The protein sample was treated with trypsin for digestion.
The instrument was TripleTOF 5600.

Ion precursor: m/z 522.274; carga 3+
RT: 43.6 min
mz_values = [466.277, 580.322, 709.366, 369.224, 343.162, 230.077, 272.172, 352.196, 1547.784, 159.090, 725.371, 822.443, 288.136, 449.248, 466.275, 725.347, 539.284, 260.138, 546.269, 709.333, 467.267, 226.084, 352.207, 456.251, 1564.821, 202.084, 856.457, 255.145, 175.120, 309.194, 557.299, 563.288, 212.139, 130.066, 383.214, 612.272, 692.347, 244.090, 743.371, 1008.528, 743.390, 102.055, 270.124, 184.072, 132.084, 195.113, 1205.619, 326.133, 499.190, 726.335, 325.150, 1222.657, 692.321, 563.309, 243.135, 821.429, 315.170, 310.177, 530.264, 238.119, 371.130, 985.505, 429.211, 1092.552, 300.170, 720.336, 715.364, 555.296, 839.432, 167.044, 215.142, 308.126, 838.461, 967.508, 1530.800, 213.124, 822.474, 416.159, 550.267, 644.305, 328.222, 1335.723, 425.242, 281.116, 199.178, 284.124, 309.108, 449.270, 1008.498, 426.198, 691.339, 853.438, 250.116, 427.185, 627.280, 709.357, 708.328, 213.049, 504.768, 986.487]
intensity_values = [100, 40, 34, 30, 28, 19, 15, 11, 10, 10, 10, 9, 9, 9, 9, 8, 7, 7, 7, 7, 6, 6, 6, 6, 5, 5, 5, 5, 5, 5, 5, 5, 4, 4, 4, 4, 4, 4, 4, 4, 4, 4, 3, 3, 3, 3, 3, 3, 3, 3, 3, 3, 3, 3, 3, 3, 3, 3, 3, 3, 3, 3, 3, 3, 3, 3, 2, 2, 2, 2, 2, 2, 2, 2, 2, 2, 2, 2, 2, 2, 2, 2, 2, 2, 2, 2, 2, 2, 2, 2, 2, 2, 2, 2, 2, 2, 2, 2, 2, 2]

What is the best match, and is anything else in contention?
{"NDLLTWIENPPPR": "99%"}

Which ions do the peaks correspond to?
imm E: 102.055
imm W: 159.090
y1: 175.120
PP internal: 195.113
a2: 202.084
b2-NH3: 213.049
b2: 230.077
IE internal: 243.135
y2-NH3: 255.145
TW-CO internal: 260.138
TW-H2O internal: 270.124
y2: 272.172
TW internal: 288.136
WI internal: 300.170
a3: 315.170
b3-H2O: 325.150
b3-NH3: 326.133
LLT internal: 328.222
b3: 343.162
y3-NH3: 352.196
y3: 369.224
WIE internal: 429.211
y4-NH3: 449.248
b4: 456.251
y4: 466.277
y8++: 504.768
TWIE internal: 530.264
b5-H2O: 539.284
y9++: 555.296
b5: 557.299
y5-NH3: 563.288
y5: 580.322
y6-NH3: 692.347
y6: 709.366
b6-H2O: 725.371
b6-NH3: 726.335
b6: 743.371
y7: 822.443
b7-H2O: 838.461
b7-NH3: 839.432
b7: 856.457
b8: 985.505
y8: 1008.528
y9-NH3: 1092.552
y10-NH3: 1205.619
y10: 1222.657
y11: 1335.723
precursor: 1564.821

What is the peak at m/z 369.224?
It is y3 at m/z 369.224: the last 3 residues (PPR), charge 1+.

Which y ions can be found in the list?
y1, y2, y3, y4, y5, y6, y7, y8, y9, y10 and y11.

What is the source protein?
Angiotensinogen (Agt, P11859), residues 354 to 366.